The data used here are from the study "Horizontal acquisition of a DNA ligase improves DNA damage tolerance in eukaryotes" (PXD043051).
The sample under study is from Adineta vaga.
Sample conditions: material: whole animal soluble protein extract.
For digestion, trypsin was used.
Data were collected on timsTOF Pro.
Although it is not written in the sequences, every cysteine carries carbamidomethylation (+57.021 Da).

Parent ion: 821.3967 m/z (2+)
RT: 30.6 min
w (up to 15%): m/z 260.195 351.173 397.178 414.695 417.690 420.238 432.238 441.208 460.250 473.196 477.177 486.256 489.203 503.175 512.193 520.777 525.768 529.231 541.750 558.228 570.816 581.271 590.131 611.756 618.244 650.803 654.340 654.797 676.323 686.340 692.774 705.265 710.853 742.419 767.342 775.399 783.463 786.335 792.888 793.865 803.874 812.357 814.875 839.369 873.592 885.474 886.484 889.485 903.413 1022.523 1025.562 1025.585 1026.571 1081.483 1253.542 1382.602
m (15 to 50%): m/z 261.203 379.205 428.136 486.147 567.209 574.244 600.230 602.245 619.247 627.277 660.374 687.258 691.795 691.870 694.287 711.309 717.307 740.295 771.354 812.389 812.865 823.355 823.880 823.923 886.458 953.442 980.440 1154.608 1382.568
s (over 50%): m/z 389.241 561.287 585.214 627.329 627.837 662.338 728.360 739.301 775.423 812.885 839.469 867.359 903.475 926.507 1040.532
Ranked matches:
1. GESDNVHQLTGDELK [0.99]
PTMs: none
Cleavages seen: 11 of 14
Neutral mass: 1640.779 Da
Order not shown by the fragments: S3-D4, G11-D12, L14-K15
Peak assignments: 260.195 = y2, 379.205 = y7-H2O++, 389.241 = y3, 486.147 = b5-NH3, 486.256 = y4-H2O, 503.175 = b5, 520.777 = y9++, 561.287 = y5, 574.244 = a6, 585.214 = b6-NH3, 602.245 = b6, 627.277 = b12++, 627.329 = y11++, 627.837 = y11++ isotope, 662.338 = y6, 676.323 = y12-NH3++, 691.795 = b13++, 711.309 = a7, 728.360 = y13++, 739.301 = b7, 775.423 = y7, 792.888 = y14++, 812.389 = parent-H2O++, 812.885 = parent-NH3++, 839.369 = a8, 867.359 = b8, 885.474 = y8-H2O, 886.458 = y8-NH3, 903.475 = y8, 980.440 = b9, 1022.523 = y9-H2O, 1040.532 = y9, 1081.483 = b10, 1253.542 = b12, 1382.568 = b13